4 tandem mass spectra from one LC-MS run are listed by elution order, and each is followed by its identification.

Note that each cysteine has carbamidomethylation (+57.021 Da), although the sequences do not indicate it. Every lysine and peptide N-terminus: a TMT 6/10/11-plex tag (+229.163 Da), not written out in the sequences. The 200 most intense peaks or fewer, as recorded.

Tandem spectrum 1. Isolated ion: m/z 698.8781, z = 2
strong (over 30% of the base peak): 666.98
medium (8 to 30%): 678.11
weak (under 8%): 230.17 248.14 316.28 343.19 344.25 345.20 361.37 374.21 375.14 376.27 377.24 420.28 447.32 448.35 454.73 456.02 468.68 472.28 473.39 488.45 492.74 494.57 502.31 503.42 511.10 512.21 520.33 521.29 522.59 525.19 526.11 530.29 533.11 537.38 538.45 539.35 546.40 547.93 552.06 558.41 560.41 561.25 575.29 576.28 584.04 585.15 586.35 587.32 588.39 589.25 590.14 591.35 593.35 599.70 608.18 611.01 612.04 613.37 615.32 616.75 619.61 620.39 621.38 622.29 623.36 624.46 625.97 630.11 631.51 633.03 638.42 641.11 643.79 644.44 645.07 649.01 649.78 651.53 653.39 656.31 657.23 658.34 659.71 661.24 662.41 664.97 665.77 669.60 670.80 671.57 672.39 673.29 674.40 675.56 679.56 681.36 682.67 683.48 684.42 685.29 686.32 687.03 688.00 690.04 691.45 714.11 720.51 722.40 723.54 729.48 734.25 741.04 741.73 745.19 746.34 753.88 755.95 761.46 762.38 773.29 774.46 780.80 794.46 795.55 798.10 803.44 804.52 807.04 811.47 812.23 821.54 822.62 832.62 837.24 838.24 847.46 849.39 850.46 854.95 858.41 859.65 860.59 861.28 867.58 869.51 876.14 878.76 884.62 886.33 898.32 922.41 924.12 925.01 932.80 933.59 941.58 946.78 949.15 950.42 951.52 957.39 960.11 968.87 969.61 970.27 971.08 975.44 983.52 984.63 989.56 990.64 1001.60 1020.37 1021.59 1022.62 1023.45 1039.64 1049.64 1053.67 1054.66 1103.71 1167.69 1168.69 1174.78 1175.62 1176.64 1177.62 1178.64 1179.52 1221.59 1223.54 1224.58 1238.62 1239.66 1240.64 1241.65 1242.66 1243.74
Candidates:
  NWM[+15.9949]CLAK - 0.90
Mods: oxidation on M3
Matched intensity: 2%
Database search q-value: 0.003
Protein match: Lysozyme C (LYZ, P61626)
Organism: Homo sapiens
Specificity: one end was not made by the enzyme
Order not shown by the fragments: N1-K7
Fragment ions: parent-H2O^2 690.04

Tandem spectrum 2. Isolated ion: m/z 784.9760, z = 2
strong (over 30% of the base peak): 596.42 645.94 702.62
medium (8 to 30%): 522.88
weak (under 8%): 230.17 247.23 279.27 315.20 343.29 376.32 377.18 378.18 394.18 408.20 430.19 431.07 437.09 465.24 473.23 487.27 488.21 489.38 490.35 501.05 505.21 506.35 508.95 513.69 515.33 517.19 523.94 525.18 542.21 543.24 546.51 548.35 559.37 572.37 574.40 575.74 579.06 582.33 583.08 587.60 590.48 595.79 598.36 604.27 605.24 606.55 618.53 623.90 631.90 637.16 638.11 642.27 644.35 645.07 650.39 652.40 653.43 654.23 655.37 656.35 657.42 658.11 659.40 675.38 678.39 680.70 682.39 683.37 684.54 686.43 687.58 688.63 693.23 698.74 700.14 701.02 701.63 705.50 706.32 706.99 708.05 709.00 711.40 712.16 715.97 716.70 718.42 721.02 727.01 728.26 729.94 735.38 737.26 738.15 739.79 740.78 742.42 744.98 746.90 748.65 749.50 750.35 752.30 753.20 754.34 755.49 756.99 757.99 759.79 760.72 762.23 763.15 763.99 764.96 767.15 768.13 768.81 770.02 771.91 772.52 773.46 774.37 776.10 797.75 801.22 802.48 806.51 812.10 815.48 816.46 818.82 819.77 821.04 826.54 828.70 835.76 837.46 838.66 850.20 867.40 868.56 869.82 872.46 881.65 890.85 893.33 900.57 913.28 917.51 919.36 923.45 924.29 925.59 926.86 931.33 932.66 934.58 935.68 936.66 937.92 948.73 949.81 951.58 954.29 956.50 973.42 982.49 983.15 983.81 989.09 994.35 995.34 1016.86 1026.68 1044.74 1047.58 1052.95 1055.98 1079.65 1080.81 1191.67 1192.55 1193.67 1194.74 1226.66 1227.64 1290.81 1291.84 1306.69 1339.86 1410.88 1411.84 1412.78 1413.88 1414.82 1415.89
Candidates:
  KVEGTAFVIF - 0.99
Mods: only the fixed ones
Matched intensity: 67%
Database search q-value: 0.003
Protein match: Complement C3 (C3, P01024)
Organism: Homo sapiens
Specificity: one end was not made by the enzyme
Order not shown by the fragments: K1-T5
Fragment ions: b6^2 522.88; y5 596.42; b8^2 645.94; b9^2 702.62; parent-H2O^2 776.10; b6 1044.74; b7 1191.67; b7 13C 1192.55; b8 1290.81; b8 13C 1291.84

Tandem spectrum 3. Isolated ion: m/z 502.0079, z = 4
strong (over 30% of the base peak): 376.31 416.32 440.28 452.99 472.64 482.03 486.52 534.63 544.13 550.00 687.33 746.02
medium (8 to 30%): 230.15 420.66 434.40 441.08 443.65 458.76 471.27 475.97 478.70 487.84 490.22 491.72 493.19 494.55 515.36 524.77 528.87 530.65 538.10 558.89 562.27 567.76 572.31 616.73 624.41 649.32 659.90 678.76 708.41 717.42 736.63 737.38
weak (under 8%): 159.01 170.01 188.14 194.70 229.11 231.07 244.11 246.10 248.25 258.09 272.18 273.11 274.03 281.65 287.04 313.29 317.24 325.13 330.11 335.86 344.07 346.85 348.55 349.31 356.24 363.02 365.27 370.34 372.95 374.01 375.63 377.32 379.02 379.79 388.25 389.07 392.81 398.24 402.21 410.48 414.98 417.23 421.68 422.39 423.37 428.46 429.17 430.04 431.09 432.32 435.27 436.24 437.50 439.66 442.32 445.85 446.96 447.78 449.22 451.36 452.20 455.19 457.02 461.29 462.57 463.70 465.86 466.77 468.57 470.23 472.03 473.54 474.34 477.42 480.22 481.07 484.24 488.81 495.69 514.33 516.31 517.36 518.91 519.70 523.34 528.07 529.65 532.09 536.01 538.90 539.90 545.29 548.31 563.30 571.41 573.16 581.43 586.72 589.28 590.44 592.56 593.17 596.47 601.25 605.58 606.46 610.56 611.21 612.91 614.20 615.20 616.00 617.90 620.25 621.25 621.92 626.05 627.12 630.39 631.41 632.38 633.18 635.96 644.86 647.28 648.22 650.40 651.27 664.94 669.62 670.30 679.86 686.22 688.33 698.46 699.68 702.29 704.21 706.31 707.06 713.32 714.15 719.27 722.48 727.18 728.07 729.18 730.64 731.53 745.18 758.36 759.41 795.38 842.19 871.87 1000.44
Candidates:
  SVVGDALEFGNSWK and a calcium ion in place of two protons (+37.947 Da), position not fixed by the fragments - 0.90
Protein match: Mucin-5B (MUC5B, Q9HC84)
Organism: Homo sapiens
Fragment ions: b1 317.24; y1 376.31; y1 13C 377.32; a2 388.25; b2-H2O 398.24; b2 416.32; b2 13C 417.23; b3 515.36; b3 13C 516.31; y7-H2O^2 558.89; y2 562.27; y2 13C 563.30; y7^2 567.76; b4 572.31; b4 13C 573.16; y8^2 624.41; y3 649.32; y3 13C 650.40; y9^2 659.90; b11^2 678.76; b5 687.33; b5 13C 688.33; y10-H2O^2 708.41; y10^2 717.42; y11^2 746.02; b6 758.36; b6 13C 759.41; y12^2 795.38

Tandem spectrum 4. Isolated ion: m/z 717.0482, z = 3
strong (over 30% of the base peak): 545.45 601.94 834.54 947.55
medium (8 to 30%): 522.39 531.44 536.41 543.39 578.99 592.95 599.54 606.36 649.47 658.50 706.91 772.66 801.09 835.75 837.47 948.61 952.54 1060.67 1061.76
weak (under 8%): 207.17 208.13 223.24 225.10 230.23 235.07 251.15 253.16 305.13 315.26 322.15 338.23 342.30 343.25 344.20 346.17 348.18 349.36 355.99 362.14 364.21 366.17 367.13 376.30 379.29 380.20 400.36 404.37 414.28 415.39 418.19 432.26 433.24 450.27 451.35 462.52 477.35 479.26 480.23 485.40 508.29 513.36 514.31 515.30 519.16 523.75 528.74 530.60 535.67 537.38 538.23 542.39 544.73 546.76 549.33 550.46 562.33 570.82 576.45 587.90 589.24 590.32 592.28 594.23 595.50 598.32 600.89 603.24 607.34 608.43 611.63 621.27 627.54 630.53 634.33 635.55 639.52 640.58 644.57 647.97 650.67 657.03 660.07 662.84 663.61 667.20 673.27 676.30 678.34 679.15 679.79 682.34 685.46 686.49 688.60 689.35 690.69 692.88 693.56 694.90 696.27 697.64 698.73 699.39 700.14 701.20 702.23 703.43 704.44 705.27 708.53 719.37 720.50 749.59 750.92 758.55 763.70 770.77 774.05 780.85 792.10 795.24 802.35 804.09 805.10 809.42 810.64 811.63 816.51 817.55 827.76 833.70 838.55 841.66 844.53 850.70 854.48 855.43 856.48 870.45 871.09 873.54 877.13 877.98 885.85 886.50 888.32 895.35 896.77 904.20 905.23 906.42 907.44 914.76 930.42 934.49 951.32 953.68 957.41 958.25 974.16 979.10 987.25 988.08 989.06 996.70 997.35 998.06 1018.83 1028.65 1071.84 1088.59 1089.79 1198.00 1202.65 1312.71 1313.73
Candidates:
  IAEYMN[+0.9840]HLIDIGVAGFR - 0.98
Mods: deamidation on N6
Matched intensity: 72%
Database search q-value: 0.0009
Order not shown by the fragments: I1-E3, Y4-M5, D10-I11, G15-R17
Fragment ions: y3 379.29; y3 13C 380.20; y4 450.27; y4 13C 451.35; y14^3 or b7-H2O^2 536.41; b3 543.39; b7^2 545.45; y5 549.33; y5 13C 550.46; b8-H2O^2 592.95; y11^2 599.54; b8^2 601.94; y6 606.36; y6 13C 607.34; y12-H2O^2 647.97; b9-H2O^2 649.47; y12^2 657.03; b9^2 658.50; b10-H2O^2 706.91; b11^2 772.66; b12-H2O^2 792.10; b12^2 801.09; y14^2 804.09; y8 834.54; b5 837.47; b5 13C 838.55; b13-H2O^2 841.66; b13^2 850.70; b14-H2O^2 877.13; y9 947.55; y9 13C 948.61; b6 952.54; b6 13C 953.68; y10 1060.67; y10 13C 1061.76

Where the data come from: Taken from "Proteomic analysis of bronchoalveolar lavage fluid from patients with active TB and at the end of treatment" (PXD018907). Sample source (organism): Homo sapiens. Exploratory study of the host proteome in bronchoalveolar lavage fluid supernatant from tuberculosis patients, comparing active pretreatment TB cases with clinically cured patients at the end of standard 6-month therapy (one of whom later relapsed). All ten patient samples were multiplexed in a single TMT 10-plex set and fractionated into 10 fractions before LC-MS. Experimental condition: material: bronchoalveolar lavage fluid supernatant; mixed groups: active TB pretreatment and end of treatment in one TMT set; extract: albumin and IgG depleted, C18 StageTip fractionated peptides; fraction: fraction 7. Proteolytic enzyme: trypsin. For these measurements the instrument was Orbitrap Fusion Lumos and fragmentation was done by CID. Fragment m/z values are accurate only to about 0.5.